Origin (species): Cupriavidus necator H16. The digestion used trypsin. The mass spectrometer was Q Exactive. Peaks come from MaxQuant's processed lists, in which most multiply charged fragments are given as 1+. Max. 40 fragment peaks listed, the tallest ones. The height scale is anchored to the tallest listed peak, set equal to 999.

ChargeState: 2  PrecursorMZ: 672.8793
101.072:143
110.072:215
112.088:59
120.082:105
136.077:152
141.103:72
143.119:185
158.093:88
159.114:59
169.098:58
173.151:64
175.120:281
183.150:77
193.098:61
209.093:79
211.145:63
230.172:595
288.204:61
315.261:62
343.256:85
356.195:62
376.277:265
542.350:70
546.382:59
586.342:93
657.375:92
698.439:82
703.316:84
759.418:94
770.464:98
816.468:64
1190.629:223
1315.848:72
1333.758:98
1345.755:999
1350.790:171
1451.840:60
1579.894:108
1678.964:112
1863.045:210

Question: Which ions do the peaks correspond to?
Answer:
Q immonium: 101.072
R-17 immonium: 112.088
y1-17: 158.093
y1: 175.120
whole tag: 230.172
a1: 315.261
b1: 343.256
y3-17: 356.195
b3: 586.342
b4: 657.375
y7: 759.418
b5: 770.464

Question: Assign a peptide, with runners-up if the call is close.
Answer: (+229.16)-LQDAIMAPTR (almost certain)

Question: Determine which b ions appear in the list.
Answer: b1, b3, b4 and b5.